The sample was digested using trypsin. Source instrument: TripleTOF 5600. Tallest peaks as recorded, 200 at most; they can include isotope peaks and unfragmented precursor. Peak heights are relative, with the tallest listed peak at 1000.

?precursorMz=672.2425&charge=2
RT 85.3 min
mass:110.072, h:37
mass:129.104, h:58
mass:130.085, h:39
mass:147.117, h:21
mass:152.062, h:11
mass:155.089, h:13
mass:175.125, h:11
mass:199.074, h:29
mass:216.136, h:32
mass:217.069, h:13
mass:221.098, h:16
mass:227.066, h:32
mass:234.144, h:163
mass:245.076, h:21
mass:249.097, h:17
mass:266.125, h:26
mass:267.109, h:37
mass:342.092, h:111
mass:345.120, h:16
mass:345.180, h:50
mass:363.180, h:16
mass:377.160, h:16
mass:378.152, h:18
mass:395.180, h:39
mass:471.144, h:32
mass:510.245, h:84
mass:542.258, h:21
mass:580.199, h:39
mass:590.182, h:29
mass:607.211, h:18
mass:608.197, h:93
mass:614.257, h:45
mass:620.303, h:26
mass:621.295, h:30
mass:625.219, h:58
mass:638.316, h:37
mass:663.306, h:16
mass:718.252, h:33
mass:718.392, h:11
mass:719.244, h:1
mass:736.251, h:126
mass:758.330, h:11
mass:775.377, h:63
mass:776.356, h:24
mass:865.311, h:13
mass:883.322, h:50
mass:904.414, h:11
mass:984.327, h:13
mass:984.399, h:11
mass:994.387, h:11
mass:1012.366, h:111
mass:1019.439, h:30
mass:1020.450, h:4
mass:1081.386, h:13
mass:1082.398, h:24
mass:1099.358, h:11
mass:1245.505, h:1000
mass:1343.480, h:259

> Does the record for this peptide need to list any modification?
Yes, it is modified: acetylation on the N-terminus and phosphorylation on S1.

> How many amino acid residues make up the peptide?
10 residues long.

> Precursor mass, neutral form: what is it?
1342.470 Da; that is (m/z − 1.00728) times 2.

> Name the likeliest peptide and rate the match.
(+42.01)-S(+79.97)DDEHQFESK (prob. 99%)

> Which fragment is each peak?
110.072 -> imm(H), 129.104 -> y1-H2O, 130.085 -> y1-NH3, 216.136 -> y2-H2O, 227.066 -> b2-H3PO4, 234.144 -> y2, 342.092 -> b3-H3PO4, 345.180 -> y3-H2O, 363.180 -> y3, 471.144 -> b4-H3PO4, 510.245 -> y4, 590.182 -> b9-H2O^2, 608.197 -> b5-H3PO4, 620.303 -> y5-H2O, 621.295 -> y5-NH3, 638.316 -> y5, 736.251 -> b6-H3PO4, 758.330 -> y6-NH3, 775.377 -> y6, 883.322 -> b7-H3PO4, 904.414 -> y7, 1012.366 -> b8-H3PO4, 1019.439 -> y8, 1020.450 -> y8 M+1, 1343.480 -> p

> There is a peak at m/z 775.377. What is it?
m/z: 775.377 | Ion: y6 | Description: the last 6 residues (HQFESK), charge 1+